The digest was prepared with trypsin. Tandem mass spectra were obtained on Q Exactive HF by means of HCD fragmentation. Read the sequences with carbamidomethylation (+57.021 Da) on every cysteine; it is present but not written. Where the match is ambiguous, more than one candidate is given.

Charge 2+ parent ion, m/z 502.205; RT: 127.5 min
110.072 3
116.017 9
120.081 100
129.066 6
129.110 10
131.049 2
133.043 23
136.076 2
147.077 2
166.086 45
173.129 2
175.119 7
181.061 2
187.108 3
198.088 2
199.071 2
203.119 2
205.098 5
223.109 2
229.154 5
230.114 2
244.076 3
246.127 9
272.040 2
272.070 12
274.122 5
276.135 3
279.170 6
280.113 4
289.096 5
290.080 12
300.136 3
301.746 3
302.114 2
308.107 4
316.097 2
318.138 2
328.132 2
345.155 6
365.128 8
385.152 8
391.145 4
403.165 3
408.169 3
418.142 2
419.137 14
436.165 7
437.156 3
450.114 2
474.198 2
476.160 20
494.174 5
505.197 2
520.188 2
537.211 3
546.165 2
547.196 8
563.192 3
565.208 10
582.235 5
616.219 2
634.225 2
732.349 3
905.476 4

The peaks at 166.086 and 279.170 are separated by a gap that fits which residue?
For a gap of 113.084, the match is leucine or isoleucine (L/I), with residue mass 113.084.

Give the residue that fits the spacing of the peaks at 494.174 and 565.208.
Gap: 71.034 | Match: alanine (A) | Residue mass: 71.037

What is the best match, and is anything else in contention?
{"ECFGACLF": "99%"}

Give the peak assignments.
m/z 120.081: immonium F
m/z 129.066: int(GA)
m/z 133.043: immonium C(cam)
m/z 166.086: y_1
m/z 205.098: int(FG)
m/z 246.127: int(CL-CO)
m/z 272.070: b_2-H2O
m/z 274.122: int(CL)
m/z 276.135: int(FGA)
m/z 279.170: y_2
m/z 280.113: int(CF-CO)
m/z 289.096: int(GAC)
m/z 290.080: b_2
m/z 308.107: int(CF)
m/z 365.128: int(CFG)
m/z 419.137: b_3-H2O
m/z 436.165: int(CFGA)
m/z 476.160: b_4-H2O
m/z 494.174: b_4
m/z 537.211: a_5
m/z 547.196: b_5-H2O
m/z 565.208: b_5

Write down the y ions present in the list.
y1 and y2.

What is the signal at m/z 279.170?
What appears at m/z 279.170 is y_2, namely the last 2 residues (LF), charge 1+.

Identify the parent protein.
Clathrin heavy chain 1 (CLTC, Q00610), residues 1564 to 1571.